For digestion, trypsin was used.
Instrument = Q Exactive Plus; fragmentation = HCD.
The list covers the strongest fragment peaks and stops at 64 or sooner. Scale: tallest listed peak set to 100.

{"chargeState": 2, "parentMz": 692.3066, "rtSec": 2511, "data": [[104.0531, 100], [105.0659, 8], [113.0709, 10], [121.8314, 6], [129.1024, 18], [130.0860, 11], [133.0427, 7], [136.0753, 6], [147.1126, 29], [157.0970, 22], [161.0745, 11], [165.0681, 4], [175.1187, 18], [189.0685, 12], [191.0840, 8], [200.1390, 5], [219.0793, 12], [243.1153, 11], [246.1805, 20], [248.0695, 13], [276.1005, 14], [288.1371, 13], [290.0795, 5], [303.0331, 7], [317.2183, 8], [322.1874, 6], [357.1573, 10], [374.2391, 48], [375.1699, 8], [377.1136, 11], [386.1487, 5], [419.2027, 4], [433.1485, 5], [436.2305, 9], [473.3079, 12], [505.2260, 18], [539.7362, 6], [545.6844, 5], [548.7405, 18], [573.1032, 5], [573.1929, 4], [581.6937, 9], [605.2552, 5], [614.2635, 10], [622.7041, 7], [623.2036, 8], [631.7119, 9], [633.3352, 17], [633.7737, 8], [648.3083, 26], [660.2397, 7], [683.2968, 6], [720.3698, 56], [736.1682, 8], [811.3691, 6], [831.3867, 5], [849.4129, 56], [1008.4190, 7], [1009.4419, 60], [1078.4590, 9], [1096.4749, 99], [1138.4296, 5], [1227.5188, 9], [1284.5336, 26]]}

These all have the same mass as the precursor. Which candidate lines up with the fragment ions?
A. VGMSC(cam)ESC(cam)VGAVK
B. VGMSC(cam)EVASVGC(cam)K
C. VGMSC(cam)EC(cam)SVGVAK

A. How many b and y ions does each candidate match? 19 for A, 13 for B and 16 for C.

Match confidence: 0.99
Identified fragments: Imm-M (104.0531) | a2 (129.1024) | y1-NH3 (130.0860) | Imm-C(cam) (133.0427) | y1 (147.1126) | b2 (157.0970) | int. GM-CO (161.0745) | int. GM (189.0685) | int. MS-CO (191.0840) | int. MS (219.0793) | y2 (246.1805) | int. SC(cam) (248.0695) | int. GMS (276.1005) | b3 (288.1371) | int. C(cam)E (290.0795) | y3 (317.2183) | b4-H2O (357.1573) | y4 (374.2391) | b4 (375.1699) | int. SC(cam)E (377.1136) | y5 (473.3079) | y9^2 (505.2260) | y10-H2O^2 (539.7362) | y10^2 (548.7405) | y11-H2O^2 (605.2552) | y11^2 (614.2635) | y6 (633.3352) | precursor-H2O^2 (683.2968) | y7 (720.3698) | y8 (849.4129) | y9 (1009.4419) | y10-H2O (1078.4590) | y10 (1096.4749) | b11 (1138.4296) | y11 (1227.5188) | y12 (1284.5336)